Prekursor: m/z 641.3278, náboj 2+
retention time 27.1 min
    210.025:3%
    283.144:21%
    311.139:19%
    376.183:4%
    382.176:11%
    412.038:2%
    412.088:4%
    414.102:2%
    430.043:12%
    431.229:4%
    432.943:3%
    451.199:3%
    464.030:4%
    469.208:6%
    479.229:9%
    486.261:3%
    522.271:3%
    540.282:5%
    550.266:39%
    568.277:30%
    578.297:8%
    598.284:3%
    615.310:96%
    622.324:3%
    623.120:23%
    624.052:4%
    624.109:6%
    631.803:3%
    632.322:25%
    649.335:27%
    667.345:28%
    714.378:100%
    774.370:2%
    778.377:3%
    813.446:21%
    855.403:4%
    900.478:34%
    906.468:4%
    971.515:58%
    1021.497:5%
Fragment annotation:
- 376.183: y3+ +DNK
- 615.310: y6+ +PAA
- 714.378: y7+ +V
- 813.446: y8+ +V
- 900.478: y9+ +S
- 971.515: y10+ +A
- 486.261: y10++
- 311.139: b2+ +YF
- 382.176: b3+ +A
- 469.208: b4+ +S
- 568.277: b5+ +V
- 667.345: b6+ +V
- 906.468: b9+ +PAA
- 1021.497: b10+ +D
- 598.284: y6-NH3+
- 451.199: b4-H2O+
- 550.266: b5-H2O+
- 649.335: b6-H2O+
- 283.144: a2+
- 540.282: a5+
- 632.322: precursor-H2O++
Peptide call: YFASVVPAADNK [99%]
Modified residues: none | Mass error: +0.7 ppm | Protein's organism: Staphylococcus aureus | Neutral mass: 1280.641 Da

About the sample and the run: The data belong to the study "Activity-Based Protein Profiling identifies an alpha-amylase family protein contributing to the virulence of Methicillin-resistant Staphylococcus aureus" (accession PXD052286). Material from Staphylococcus aureus was analysed. Activity-based protein profiling was used to find active retaining glycosidases in methicillin-resistant Staphylococcus aureus as possible drug targets. Live USA300 JE2 cells were labelled with a cocktail of three biotinylated glycosidase probes or with DMSO vehicle, in three biological replicates, and the probe-bound proteins were enriched on streptavidin and identified by LC-MS/MS. Candidate enzymes were then tested by CRISPRi silencing for growth, biofilm formation and virulence. Sample details: strain: USA300 JE2; material: cells; medium: tryptic soy agar with 100 mM MgCl2; time: 24 h growth; extract: streptavidin enrichment of probe-labelled proteins. The proteins were cleaved with trypsin. Acquired on LTQ Orbitrap with CID.